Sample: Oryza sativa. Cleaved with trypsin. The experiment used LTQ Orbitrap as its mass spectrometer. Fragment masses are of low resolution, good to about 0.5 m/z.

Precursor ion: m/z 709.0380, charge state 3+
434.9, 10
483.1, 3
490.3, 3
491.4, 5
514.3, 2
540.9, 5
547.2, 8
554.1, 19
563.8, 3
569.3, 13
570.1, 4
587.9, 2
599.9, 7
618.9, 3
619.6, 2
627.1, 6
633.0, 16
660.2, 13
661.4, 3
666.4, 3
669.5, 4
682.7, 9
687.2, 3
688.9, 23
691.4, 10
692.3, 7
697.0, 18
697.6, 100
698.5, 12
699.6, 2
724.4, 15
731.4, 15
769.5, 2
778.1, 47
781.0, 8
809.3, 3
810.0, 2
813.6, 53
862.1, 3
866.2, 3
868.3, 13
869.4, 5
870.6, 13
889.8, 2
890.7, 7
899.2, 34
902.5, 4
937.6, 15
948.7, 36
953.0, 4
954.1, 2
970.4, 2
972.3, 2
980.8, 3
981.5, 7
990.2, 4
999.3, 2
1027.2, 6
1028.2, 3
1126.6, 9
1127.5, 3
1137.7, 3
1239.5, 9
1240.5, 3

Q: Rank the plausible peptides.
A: QTVGNAC(+57.02)GTVGVIHAIGNAASK
ID confidence: 0.99

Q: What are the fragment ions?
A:
| m/z | ion |
|---|---|
| 697.6 | b(14)^2 or y(15)^2 |
| 813.6 | y(17)^2 |
| 778.1 | y(16)^2 |
| 948.7 | y(20)^2 |
| 899.2 | y(19)^2 |
| 688.9 | b(14)-H2O^2 or y(15)-H2O^2 |
| 554.1 | b(6)-NH3 |
| 633.0 | y(20)^3 |
| 731.4 | y(8) |
| 937.6 | b(20)-H2O^2 |
| 724.4 | b(15)-H2O^2 |
| 868.3 | y(9) |
| 870.6 | y(18)^2 |
| 660.2 | y(7) |
| 569.3 | y(12)^2 |
| 434.9 | y(9)^2 |
| 1126.6 | b(12)-H2O |
| 1239.5 | b(13)-H2O |
| 547.2 | y(6) |
| 981.5 | y(10) |
| 540.9 | y(11)^2 |
| 869.4 | y(9) iso1 |
| 669.5 | y(14)^2 |
| 1127.5 | b(12)-H2O iso1 |
| 618.9 | y(13)^2 |
| 1137.7 | y(12) |
| 1240.5 | b(13)-H2O iso1 |
| 490.3 | y(5) |
| 661.4 | y(7) iso1 |
| 970.4 | b(10)-H2O |

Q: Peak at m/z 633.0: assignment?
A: The peak at m/z 633.0 is the ion y(20)^3, which here means the last 20 residues (VGNACGTVGVIHAIGNAASK), charge 3+.